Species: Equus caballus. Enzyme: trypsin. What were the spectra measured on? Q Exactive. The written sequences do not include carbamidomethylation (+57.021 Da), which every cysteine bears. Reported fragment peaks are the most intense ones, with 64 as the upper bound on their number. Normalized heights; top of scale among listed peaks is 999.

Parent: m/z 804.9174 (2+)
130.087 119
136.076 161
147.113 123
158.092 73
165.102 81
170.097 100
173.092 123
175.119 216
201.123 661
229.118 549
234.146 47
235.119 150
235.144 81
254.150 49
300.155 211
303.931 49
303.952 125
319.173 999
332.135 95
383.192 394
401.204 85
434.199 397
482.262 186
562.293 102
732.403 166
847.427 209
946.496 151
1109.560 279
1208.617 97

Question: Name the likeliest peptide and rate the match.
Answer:
1) DLATVYVDAVKDSGR (99%)

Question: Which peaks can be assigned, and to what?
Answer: y1 at 175.119; y3 at 319.173; y4 at 434.199; y5 at 562.293; y7 at 732.403; y8 at 847.427; y9 at 946.496; y10 at 1109.560; y11 at 1208.617; b2 at 229.118; b3 at 300.155; b4 at 401.204; y1-17 at 158.092; b4-18 at 383.192; b5-18 at 482.262; a2 at 201.123; AT internal at 173.092; Imm-Y at 136.076

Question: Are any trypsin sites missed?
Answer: Cleavage was missed after K11, for a total of 1.

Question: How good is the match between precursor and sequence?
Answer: m/z calculated: 804.9150. Resulting error: +2.9 ppm.

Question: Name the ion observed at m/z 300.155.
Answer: For m/z 300.155, the assignment is b3: the first 3 residues (DLA), charge 1+.

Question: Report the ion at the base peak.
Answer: For m/z 319.173, the assignment is y3: the last 3 residues (SGR), charge 1+.